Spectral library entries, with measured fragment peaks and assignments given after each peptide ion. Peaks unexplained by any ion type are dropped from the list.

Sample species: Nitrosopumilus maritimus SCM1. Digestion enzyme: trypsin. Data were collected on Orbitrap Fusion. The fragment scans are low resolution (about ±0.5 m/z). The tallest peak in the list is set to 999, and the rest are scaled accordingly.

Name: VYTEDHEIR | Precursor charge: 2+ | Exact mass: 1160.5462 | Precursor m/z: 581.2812
#Ion m/z	Intensity	Annotation
110.1	79	immonium H
136.1	637	immonium Y
175.1	121	y1
235.1	592	a2
263.2	198	b2
288.2	151	y2
346.1	87	b3-H2O
450.2	355	y7^2
522.8	71	y8-H2O^2
532.2	391	y8^2
554.3	349	y4
555.3	100	y4 iso1
572.3	214	precursor-H2O^2
669.3	169	y5
798.4	322	y6
799.4	149	y6 iso1
899.4	999	y7
900.4	476	y7 iso1
1062.5	133	y8
1063.6	84	y8 iso1
//
ID confidence: 0.99

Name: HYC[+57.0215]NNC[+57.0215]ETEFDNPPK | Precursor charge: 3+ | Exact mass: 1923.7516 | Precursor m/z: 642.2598
#Ion m/z	Intensity	Annotation
147.1	225	y1
231.1	96	b3^2
244.2	366	y2
273.2	145	a2
301.2	274	b2
341.3	999	y3
345.1	285	b5^2
425.2	177	b6^2
443.2	121	b3-H2O
455.3	335	y4
461.1	126	b3
570.3	236	y5
575.2	261	b4
672.2	116	b5-NH3
689.3	376	b5
690.2	189	b5 iso1
717.4	510	y6
718.4	120	y6 iso1
846.4	464	y7
847.4	95	y7 iso1
849.3	125	b6
947.4	621	y8
948.5	300	y8 iso1
978.4	191	b7
1058.5	122	y9-H2O
1076.5	138	y9
1208.5	143	b9
//
ID confidence: 0.99